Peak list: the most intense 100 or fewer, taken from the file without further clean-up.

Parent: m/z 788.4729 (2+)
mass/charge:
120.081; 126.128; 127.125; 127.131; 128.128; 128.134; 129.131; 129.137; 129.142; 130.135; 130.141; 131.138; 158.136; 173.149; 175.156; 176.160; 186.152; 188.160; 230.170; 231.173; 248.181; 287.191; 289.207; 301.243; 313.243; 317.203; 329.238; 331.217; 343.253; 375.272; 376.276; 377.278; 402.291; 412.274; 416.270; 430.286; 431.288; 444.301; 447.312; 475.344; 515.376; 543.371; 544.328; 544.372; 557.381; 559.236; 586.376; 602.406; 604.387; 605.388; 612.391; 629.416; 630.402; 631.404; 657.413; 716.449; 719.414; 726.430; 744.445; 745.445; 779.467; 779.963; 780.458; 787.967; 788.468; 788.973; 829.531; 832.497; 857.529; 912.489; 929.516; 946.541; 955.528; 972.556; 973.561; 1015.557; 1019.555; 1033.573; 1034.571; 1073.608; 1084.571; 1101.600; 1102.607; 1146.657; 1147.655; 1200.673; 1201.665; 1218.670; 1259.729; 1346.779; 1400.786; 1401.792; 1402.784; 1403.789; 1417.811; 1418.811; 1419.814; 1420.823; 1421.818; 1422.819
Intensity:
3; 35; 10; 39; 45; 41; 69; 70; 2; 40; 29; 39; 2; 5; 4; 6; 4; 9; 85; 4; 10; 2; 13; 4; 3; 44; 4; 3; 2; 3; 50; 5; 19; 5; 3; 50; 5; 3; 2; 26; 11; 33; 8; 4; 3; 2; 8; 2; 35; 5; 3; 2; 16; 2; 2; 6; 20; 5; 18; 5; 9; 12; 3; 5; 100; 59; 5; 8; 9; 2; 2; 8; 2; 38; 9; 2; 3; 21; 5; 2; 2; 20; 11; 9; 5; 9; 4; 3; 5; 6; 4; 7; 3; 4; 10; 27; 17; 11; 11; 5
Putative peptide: [TMT6plex]-SLLSNLDEVK[TMT6plex] (secure, 99%)
Calculated monoisotopic mass: 1574.9285 Da
Matched intensity: 85%
Backbone bonds with an ion: 9 of 9
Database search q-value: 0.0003
Protein: Programmed cell death 6-interacting protein (PDCD6IP, Q8WUM4)
Protein positions: 554-563
Taxon: Homo sapiens
Measured neutral mass: 1574.931 Da
Order taken from the database: none
Annotated peaks: 126.13 (tag reporter), 127.13 (tag reporter), 127.13 (tag reporter), 128.13 (tag reporter), 128.13 (tag reporter), 129.13 (tag reporter), 129.14 (tag reporter), 129.14 (tag reporter), 130.14 (tag reporter), 130.14 (tag reporter), 131.14 (tag reporter), 230.17 (cleaved tag), 231.17 (cleaved tag isotope), 289.21 (a1), 317.20 (b1), 376.28 (y1), 377.28 (y1 isotope), 402.29 (a2), 412.27 (b2-H2O), 430.29 (b2), 431.29 (b2 isotope), 475.34 (y2), 515.38 (a3), 543.37 (b3), 544.37 (b3 isotope), 586.38 (y3-H2O), 602.41 (a4), 604.39 (y3), 605.39 (y3 isotope), 612.39 (b4-H2O), 630.40 (b4), 631.40 (b4 isotope), 716.45 (a5), 719.41 (y4), 726.43 (b5-H2O), 744.45 (b5), 745.45 (b5 isotope), 779.47 (parent-H2O 2+), 779.96 (parent-NH3 2+), 788.47 (parent 2+), 788.97 (parent 2+ isotope), 829.53 (a6), 832.50 (y5), 857.53 (b6), 929.52 (y6-NH3), 946.54 (y6), 955.53 (b7-NH3), 972.56 (b7), 973.56 (b7 isotope), 1015.56 (y7-H2O), 1033.57 (y7), 1034.57 (y7 isotope), 1073.61 (a8), 1084.57 (b8-NH3), 1101.60 (b8), 1102.61 (b8 isotope), 1146.66 (y8), 1147.66 (y8 isotope), 1200.67 (b9)

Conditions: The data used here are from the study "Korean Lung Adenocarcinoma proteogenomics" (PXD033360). Sample species: Homo sapiens. Sample conditions: material: lung tissue; clinical group: never-smoker lung adenocarcinoma without EGFR or ALK alteration; extract: tryptic peptides, high-pH reversed-phase fraction, global proteome; fraction: 5. For digestion, trypsin was used. Instrument and fragmentation method: Q Exactive, HCD.